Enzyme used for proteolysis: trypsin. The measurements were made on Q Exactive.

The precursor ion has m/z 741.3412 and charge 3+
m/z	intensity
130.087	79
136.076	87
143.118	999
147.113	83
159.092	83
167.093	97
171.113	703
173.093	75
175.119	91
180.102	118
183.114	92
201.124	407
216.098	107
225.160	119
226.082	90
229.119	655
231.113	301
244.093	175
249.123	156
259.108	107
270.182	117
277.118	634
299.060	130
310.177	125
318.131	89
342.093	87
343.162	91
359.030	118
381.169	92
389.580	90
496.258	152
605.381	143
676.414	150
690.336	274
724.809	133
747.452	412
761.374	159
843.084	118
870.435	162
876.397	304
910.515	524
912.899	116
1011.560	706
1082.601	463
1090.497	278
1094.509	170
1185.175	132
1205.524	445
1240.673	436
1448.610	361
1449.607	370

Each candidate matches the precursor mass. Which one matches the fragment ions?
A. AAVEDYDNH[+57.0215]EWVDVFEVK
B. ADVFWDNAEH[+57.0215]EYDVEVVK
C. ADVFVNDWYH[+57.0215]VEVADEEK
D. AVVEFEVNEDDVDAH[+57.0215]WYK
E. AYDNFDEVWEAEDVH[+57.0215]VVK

D fits best. Matches among the b and y ions: 1 for A, 1 for B, 2 for C, 12 for D and 1 for E.

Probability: 0.90
Fragment assignments: y1-NH3 = 130.087; imm(Y) = 136.076; a2 = 143.118; y1 = 147.113; imm(W) = 159.092; b2 = 171.113; b3 = 270.182; y2 = 310.177; int(EVN) = 343.162; y3 = 496.258; y4 = 690.336; y11(2+) = 724.809; y5 = 761.374; b8-H2O = 870.435; y6 = 876.397; y8 = 1090.497; y9 = 1205.524; y11 = 1448.610; y11 isotope = 1449.607